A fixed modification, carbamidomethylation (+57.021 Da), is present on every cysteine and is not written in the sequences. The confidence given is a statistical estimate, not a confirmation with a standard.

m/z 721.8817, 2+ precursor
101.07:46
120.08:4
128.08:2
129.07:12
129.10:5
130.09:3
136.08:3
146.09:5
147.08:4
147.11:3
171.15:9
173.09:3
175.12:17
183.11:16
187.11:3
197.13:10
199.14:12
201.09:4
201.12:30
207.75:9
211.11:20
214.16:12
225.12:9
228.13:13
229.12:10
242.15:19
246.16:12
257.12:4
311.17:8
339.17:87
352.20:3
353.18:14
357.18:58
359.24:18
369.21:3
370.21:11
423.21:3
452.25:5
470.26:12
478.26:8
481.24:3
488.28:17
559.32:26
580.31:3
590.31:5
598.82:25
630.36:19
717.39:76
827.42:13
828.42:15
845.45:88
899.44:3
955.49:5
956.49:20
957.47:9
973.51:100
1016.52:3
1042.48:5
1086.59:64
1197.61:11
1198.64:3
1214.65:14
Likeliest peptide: IQDIIEGEGLEAR (0.50)
Precursor neutral mass: 1441.749 Da
Explained peaks:
imm Q 101.07
int. EA-CO 173.09
y1 175.12
int. EA 201.09
int. DI-CO 201.12
a2 214.16
b2-NH3 225.12
int. DI 229.12
b2 242.15
y2 246.16
b3-H2O 339.17
b3 357.18
b4-H2O 452.25
b4 470.26
y4 488.28
b9 955.49
y9 973.51
y10 1086.59
b11 1197.61

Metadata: Proteolysis: trypsin. Mass spectrometer: Q Exactive HF. Fragmentation method: HCD.